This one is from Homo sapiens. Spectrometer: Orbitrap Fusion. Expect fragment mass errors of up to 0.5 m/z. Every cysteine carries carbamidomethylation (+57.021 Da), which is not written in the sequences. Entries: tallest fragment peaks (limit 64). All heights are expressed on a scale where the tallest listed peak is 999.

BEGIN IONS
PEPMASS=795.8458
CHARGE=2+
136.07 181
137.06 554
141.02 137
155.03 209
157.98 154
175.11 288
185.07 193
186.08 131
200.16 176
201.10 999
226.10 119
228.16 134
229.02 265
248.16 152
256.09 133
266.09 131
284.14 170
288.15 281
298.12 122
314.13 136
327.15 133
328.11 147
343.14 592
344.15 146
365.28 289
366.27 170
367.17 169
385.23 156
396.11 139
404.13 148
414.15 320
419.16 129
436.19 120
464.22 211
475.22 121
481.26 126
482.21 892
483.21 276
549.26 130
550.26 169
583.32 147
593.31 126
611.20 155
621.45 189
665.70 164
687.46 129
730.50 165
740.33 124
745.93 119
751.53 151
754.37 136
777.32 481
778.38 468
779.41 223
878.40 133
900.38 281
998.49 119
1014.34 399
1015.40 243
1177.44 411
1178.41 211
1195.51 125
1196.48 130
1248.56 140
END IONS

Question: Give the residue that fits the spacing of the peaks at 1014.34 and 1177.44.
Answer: The peaks are 163.10 apart, matching tyrosine (Y) with residue mass 163.06.

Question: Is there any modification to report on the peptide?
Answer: Yes, it bears a heavy SILAC label on K13.

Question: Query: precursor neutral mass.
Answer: 1589.677 Da, calculated as (m/z − 1.00728) × 2.

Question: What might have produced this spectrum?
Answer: DINAYNCEEPTEK[Label:13C(6)15N(2)]
Certainty: 0.99

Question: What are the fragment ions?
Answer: Y immonium = 136.07 | y1-H2O = 137.06 | y1 = 155.03 | a2 = 201.10 | b2 = 229.02 | y2-H2O = 266.09 | y2 = 284.14 | b3 = 343.14 | y3 = 385.23 | b4-H2O = 396.11 | b4 = 414.15 | y4-H2O = 464.22 | y4 = 482.21 | y4 isotope = 483.21 | a5 = 549.26 | y5 = 611.20 | y6 = 740.33 | y7 = 900.38 | y8 = 1014.34 | y8 isotope = 1015.40 | y9 = 1177.44 | y9 isotope = 1178.41 | y10 = 1248.56

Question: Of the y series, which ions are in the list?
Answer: y1, y2, y3, y4, y5, y6, y7, y8, y9 and y10.

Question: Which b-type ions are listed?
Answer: b2, b3 and b4.

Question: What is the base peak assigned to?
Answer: The ion a2 gives the peak at m/z 201.10; it corresponds to the first 2 residues (DI), charge 1+, minus CO.

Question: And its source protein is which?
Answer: Peroxiredoxin-6 (PRDX6, P30041), residues 85 to 97.